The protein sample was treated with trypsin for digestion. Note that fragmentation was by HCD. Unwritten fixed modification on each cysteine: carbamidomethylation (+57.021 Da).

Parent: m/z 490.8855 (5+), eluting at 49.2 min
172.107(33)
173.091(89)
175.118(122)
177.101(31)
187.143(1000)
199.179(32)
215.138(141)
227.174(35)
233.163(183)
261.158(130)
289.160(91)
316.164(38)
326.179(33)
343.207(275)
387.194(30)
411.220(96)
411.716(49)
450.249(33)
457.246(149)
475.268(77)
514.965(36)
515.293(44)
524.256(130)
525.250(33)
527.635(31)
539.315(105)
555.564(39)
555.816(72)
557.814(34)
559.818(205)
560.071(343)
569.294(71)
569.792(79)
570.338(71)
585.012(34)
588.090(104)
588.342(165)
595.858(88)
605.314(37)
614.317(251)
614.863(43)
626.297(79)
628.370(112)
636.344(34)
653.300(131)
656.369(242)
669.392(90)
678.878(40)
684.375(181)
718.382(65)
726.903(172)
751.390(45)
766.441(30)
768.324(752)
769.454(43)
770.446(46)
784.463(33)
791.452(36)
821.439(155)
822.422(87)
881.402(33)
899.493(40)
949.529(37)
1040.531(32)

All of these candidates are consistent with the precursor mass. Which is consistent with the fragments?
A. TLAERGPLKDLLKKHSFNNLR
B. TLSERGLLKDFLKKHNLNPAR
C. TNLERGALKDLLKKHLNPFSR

Which one? B, TLSERGLLKDFLKKHNLNPAR.

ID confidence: 0.99
Fragment ions: 187.143: a2, 343.207: y3, 233.163: internal FL-CO, 684.375: y6, 726.903: y12 2+, 821.439: y7, 457.246: y4, 215.138: b2, 261.158: internal FL, 175.118: y1, 539.315: y9 2+, 411.220: y7 2+, 669.392: y11 2+, 595.858: y10 2+, 475.268: y8 2+, 569.294: b5-H2O, 570.338: y5, 718.382: y12-NH3 2+, 678.878: b12-NH3 2+, 949.529: y8, 227.174: internal LL, 326.179: y3-NH3, 172.107: y3 2+, 199.179: internal LL-CO, 527.635: y13 3+